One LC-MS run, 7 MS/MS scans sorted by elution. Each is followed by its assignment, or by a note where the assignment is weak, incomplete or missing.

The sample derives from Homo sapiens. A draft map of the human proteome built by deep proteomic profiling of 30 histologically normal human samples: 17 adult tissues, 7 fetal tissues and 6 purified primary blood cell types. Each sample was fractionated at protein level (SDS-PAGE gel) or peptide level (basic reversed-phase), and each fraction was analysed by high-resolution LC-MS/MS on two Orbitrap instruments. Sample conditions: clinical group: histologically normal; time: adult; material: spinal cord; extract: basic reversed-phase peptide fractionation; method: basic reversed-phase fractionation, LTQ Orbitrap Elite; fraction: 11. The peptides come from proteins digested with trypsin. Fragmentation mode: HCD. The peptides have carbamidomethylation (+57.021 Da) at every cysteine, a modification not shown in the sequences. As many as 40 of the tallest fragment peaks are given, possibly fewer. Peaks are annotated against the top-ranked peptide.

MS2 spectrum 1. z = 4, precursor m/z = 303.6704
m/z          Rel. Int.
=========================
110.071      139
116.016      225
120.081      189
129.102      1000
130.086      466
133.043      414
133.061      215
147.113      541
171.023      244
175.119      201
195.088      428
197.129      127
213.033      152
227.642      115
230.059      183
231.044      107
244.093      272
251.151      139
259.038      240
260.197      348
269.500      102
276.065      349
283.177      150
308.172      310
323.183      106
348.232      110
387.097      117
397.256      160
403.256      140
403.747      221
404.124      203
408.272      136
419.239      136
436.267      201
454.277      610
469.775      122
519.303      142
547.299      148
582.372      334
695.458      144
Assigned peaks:
mz,ion
110.071,H immonium
129.102,y1-18
130.086,y1-17
133.043,C(cam) immonium
147.113,y1
227.642,y4^2+
260.197,y2
283.177,y5-17^2+
308.172,int(GHL)
323.183,int(KGH)
348.232,y6^2+
397.256,y3
403.747,y7-17^2+
404.124,int(CDQ)
436.267,y4-18
454.277,y4
469.775,y8^2+
582.372,y5
695.458,y6
Best hit: ICDQLKGHLK (99%)
Precursor neutral mass: 1210.652 Da

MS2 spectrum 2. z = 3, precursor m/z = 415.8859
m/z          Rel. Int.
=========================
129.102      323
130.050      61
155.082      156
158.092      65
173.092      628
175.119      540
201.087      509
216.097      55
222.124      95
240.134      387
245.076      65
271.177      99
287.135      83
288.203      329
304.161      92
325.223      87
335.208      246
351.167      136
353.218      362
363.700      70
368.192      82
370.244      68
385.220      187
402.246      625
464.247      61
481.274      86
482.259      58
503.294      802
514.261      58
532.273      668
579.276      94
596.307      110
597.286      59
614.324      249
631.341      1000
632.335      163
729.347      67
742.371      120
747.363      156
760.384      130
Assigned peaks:
mz,ion
158.092,y1-17
175.119,y1
216.097,int(TN)
240.134,b2-17
245.076,int(Q(+0.98)D)
271.177,y2-17
288.203,y2
353.218,b3-17
370.244,b3
385.220,y3-17
402.246,y3
481.274,b4-18
482.259,b4-17
503.294,y4
596.307,b5-18
597.286,b5-17
632.335,y5
729.347,y6-18
747.363,y6
Best hit: QKLQ(+0.98)DETNLR (80%); or Q(+0.98)KLQDETNLR (15%)
Precursor neutral mass: 1244.636 Da

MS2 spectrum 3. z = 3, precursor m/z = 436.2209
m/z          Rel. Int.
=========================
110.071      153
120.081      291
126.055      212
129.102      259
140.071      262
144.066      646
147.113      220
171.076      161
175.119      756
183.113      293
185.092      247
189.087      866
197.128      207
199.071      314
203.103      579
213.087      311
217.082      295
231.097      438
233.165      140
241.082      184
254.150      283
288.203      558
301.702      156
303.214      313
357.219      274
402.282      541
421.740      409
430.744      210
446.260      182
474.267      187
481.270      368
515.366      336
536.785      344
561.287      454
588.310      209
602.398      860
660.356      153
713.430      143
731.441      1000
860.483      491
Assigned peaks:
mz,ion
175.119,y1
189.087,a2
199.071,b2-18
203.103,int(TE-28)
213.087,int(TE-18)
217.082,b2
231.097,int(TE)
301.702,y5^2+
303.214,y2
357.219,y6-18^2+
402.282,y3
421.740,y7-18^2+
430.744,y7^2+
481.270,y8^2+
515.366,y4
536.785,y9-18^2+
602.398,y5
713.430,y6-18
731.441,y6
860.483,y7
Best hit: N(+0.98)TETEESLVKR (99%)
Precursor neutral mass: 1305.641 Da

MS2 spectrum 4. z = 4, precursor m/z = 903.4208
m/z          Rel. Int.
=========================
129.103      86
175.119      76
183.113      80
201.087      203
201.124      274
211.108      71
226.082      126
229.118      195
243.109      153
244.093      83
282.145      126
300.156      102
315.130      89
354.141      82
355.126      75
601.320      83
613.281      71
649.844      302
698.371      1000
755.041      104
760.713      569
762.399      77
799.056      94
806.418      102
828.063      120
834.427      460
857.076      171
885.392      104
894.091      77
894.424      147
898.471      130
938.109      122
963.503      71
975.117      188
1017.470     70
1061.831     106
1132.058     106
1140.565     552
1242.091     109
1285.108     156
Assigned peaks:
mz,ion
175.119,y1
201.087,int(AE)
201.124,a2
211.108,b2-18
229.118,b2
243.109,int(QN)
244.093,int(N(+0.98)Q)
282.145,b3-18
300.156,b3
601.320,y11^2+
613.281,int(PEEEK)
649.844,y12^2+
698.371,y13^2+
760.713,y21^3+
762.399,y14^2+
799.056,y22^3+
828.063,y23^3+
834.427,y16^2+
857.076,y24^3+
898.471,y17^2+
1132.058,y21-17^2+
1140.565,y21^2+
1285.108,y24^2+
Best hit: EVAEN(+0.98)QQNQSSDPEEEKGSQPPPAAESQSSLRR (20%); or EVAENQQN(+0.98)QSSDPEEEKGSQPPPAAESQSSLRR (15%); or EVAENQ(+0.98)QNQSSDPEEEKGSQPPPAAESQSSLRR (15%); or EVAENQQ(+0.98)NQSSDPEEEKGSQPPPAAESQSSLRR (15%)
Precursor neutral mass: 3609.654 Da

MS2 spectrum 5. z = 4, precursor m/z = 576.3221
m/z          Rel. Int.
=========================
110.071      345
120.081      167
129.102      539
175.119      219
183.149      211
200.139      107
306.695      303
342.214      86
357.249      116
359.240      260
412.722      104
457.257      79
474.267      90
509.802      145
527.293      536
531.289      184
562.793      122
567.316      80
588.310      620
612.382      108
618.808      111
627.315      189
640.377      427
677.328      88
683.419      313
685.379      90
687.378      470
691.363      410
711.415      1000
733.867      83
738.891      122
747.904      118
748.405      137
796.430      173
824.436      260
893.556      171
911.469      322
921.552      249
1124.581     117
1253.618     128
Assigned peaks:
mz,ion
110.071,H immonium
175.119,y1
342.214,y3-17
359.240,y3
412.722,y7^2+
474.267,y4
527.293,b5
531.289,y14^3+
562.793,y10^2+
588.310,y5
612.382,a6
618.808,y11-17^2+
627.315,y11^2+
640.377,b6
683.419,a7
687.378,y6
691.363,y12^2+
711.415,b7
747.904,y13^2+
748.405,y13^2+ isotope
796.430,y14^2+
824.436,y7
893.556,a9
911.469,y8
921.552,b9
1124.581,y10
1253.618,y11
Best hit: ALRGEIAPLKENVSHVNDLAR (99%)
Precursor neutral mass: 2301.259 Da

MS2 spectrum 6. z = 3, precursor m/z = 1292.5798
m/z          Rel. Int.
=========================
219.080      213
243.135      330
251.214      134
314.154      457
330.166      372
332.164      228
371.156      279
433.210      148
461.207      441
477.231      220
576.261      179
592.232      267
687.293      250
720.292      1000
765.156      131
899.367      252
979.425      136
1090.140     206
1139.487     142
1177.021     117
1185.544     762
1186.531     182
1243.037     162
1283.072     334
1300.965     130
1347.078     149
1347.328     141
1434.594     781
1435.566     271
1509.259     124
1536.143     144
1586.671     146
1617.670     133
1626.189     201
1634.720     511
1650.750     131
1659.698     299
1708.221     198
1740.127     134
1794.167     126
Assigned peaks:
mz,ion
219.080,b2
243.135,int(LE)
314.154,b3-18
330.166,int(SLE)
332.164,b3
371.156,int(PTGD)
433.210,a4
461.207,b4
477.231,int(SLEF)
592.232,y4
720.292,y5
979.425,b19^2+
1177.021,y22-17^2+
1185.544,y22^2+
1283.072,y24-17^2+
1434.594,y12
1634.720,y31^2+
Best hit: MSLEFPTGDSTQPN(+0.98)GGLSHTGTPKPSGVQMDQPCCR (90%)
Precursor neutral mass: 3874.718 Da

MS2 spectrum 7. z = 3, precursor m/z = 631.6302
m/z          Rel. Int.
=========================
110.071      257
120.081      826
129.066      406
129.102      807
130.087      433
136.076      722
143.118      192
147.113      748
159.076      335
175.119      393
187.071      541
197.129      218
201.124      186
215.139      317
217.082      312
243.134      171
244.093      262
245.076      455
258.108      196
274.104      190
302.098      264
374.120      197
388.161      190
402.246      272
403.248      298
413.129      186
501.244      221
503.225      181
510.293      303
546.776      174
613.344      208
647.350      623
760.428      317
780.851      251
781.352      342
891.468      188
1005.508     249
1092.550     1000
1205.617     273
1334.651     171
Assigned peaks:
mz,ion
110.071,H immonium
129.066,b2
129.102,y1-18
130.087,y1-17
136.076,Y immonium
147.113,y1
159.076,int(GE-28)
187.071,int(GE)
201.124,int(IS)
215.139,int(EI-28)
217.082,int(N(+0.98)E-28)
243.134,int(EI)
244.093,int(GEG)
245.076,int(N(+0.98)E)
258.108,b3
302.098,int(EGN(+0.98))
374.120,int(N(+0.98)EE)
388.161,int(HSY)
413.129,b5-17
501.244,int(IHSY)
510.293,y4
546.776,y9^2+
647.350,y5
760.428,y6
781.352,y13-17^2+
891.468,y7
1005.508,y8
1092.550,y9
1205.617,y10
1334.651,y11
Best hit: AGEGN(+0.98)EEISNMIHSYIK (95%)
Precursor neutral mass: 1891.869 Da